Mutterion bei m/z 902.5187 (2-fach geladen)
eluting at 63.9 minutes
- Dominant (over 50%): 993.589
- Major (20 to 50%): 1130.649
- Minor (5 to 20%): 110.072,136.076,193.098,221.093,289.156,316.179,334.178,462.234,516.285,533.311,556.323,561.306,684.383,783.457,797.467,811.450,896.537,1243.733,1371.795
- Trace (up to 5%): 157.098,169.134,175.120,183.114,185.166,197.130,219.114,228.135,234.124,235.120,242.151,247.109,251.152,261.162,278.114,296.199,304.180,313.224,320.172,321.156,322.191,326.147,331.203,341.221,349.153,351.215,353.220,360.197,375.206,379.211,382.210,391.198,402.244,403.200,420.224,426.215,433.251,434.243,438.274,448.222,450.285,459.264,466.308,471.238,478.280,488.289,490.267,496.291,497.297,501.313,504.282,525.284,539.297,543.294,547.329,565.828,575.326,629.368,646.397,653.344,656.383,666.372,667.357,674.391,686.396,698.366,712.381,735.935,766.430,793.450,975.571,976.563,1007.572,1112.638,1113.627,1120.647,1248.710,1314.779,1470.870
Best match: GYIVGAIHPVIQPVGQR
Assignment confidence: 0.99
Elemental formula: C83H134N24O21 | Calculated monoisotopic mass: 1803.0155 Da | Bonds covered: 13 of 16 | Source protein: Raftlin-2 (RFTN2, Q52LD8) | Order not fixed by the main ion series: G1-Y2, P13-V14, G15-Q16
Peaks accounted for:
| m/z | ion |
|---|---|
| 993.589 | y9 |
| 1130.649 | y10 |
| 556.323 | y5 |
| 561.306 | b6 |
| 334.178 | b3 |
| 811.450 | b8 |
| 533.311 | a6 |
| 797.467 | y7 |
| 1371.795 | y13 |
| 193.098 | a2 |
| 684.383 | y6 |
| 221.093 | b2 |
| 136.076 | Y immonium |
| 110.072 | H immonium |
| 1243.733 | y11 |
| 896.537 | y8 |
| 783.457 | a8 |
| 360.197 | y3 |
| 674.391 | b7 |
| 543.294 | b6-H2O |
| 667.357 | y6-NH3 |
| 197.130 | internal PV |
| 539.297 | y5-NH3 |
| 235.120 | internal HP |
| 976.563 | y9-NH3 |
| 379.211 | internal GAIH |
| 169.134 | internal PV-CO |
| 175.120 | y1 |
| 251.152 | internal IH |
| 646.397 | a7 |
| 1113.627 | y10-NH3 |
| 433.251 | b4 |
| 565.828 | y10^2+ |
| 656.383 | b7-H2O |
| 497.297 | y9^2+ |
| 1470.870 | y14 |
| 1248.710 | b12 |
| 686.396 | y13^2+ |
| 341.221 | internal VIQ |
| 1314.779 | y12 |
| 490.267 | b5 |
| 382.210 | internal QPVG |
| 438.274 | internal PVIQ |
| 735.935 | y14^2+ |
| 228.135 | internal VGA |
| 1120.647 | b11 |
| 322.191 | internal AIH |
| 242.151 | internal IQ |
| 157.098 | internal VG |
| 1007.572 | b10 |

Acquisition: Biological source: Homo sapiens. Enzyme: trypsin. The peptide ions were fragmented by HCD.